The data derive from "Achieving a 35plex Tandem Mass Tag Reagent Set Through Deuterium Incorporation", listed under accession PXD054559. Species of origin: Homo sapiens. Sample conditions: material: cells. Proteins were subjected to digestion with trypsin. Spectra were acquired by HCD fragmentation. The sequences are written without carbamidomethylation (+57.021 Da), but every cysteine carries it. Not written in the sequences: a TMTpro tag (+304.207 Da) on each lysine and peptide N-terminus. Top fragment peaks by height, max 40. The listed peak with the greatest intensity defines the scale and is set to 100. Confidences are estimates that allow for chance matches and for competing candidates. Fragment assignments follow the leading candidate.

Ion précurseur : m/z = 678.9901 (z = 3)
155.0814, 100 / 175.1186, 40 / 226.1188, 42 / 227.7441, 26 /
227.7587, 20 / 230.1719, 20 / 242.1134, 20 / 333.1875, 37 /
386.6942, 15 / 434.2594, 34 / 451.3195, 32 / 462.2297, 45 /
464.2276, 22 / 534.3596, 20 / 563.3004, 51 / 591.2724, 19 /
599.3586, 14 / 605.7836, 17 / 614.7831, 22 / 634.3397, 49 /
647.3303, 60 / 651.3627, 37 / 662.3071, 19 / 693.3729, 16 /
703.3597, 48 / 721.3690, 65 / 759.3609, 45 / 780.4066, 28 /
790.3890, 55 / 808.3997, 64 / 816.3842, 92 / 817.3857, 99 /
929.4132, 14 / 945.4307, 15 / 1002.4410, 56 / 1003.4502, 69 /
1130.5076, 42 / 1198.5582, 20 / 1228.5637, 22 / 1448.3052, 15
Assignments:
| m/z | ion |
|---|---|
| 175.1186 | y1 |
| 333.1875 | y3 |
| 462.2297 | y4 |
| 591.2724 | y5 |
| 662.3071 | y6 |
| 759.3609 | y7 |
| 816.3842 | y8 |
| 945.4307 | y9 |
| 1002.4410 | y10 |
| 1130.5076 | y12 |
| 434.2594 | b1 |
| 563.3004 | b2 |
| 634.3397 | b3 |
| 721.3690 | b4 |
| 808.3997 | b5 |
| 703.3597 | b4-H2O |
| 790.3890 | b5-H2O |
| 693.3729 | a4 |
| 780.4066 | a5 |
| 155.0814 | internal PG |
| 226.1188 | internal PGA |
| 242.1134 | internal SPG |
| 1003.4502 | y10 iso1 |
Rank 1: EEASSPGAGEGPAEEGTR
Probability correct: 99%
Competing matches: none close
Molecular formula: C76[13C]7H132N22[15N]2O35; Calculated mass: 2033.9462 Da; Bonds covered: 15 of 17; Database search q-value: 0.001; Protein match: Protein FAM83H (FAM83H, Q6ZRV2); Organism: Homo sapiens; Order not fixed by the main ion series: G7-A8, G16-T17